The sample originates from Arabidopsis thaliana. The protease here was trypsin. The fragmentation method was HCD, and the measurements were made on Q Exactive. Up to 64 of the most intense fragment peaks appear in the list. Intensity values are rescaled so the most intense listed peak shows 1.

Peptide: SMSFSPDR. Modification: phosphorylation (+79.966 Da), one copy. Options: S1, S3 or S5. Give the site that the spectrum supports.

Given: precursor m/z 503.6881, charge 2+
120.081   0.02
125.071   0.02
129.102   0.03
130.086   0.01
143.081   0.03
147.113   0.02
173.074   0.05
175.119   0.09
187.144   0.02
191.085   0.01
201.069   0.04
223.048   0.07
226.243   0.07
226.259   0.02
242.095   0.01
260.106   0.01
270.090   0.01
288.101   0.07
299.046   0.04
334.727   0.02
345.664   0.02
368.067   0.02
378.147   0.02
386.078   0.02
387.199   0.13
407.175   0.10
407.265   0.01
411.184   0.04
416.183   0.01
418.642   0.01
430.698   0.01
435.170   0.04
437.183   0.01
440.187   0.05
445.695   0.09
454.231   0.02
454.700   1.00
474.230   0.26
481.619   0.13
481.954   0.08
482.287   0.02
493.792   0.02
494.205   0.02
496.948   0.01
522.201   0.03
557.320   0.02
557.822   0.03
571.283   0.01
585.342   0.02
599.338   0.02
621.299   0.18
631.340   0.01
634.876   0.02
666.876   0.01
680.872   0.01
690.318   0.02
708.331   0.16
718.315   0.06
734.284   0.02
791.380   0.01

The site turns out to be S1: S(ph)MSFSPDR. Placement on S1 fits b_2 at 299.046 and y_6 at 708.331; placement on S3 does not. Ion evidence (y_4 at 474.230, y_5 at 621.299 and y_6 at 708.331) fits S1, not S5.

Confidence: 0.99
What each peak is: 175.119 y_1, 387.199 y_3, 474.230 y_4, 621.299 y_5, 708.331 y_6, 299.046 b_2, 386.078 b_3, 690.318 y_6-H2O, 345.664 y_6-H2O^2, 411.184 y_7-H2O^2, 201.069 b_2-H3PO4, 288.101 b_3-H3PO4, 368.067 b_3-H2O, 435.170 b_4-H3PO4, 522.201 b_5-H3PO4, 734.284 b_7-H3PO4, 454.700 precursor-H3PO4^2, 120.081 Imm-F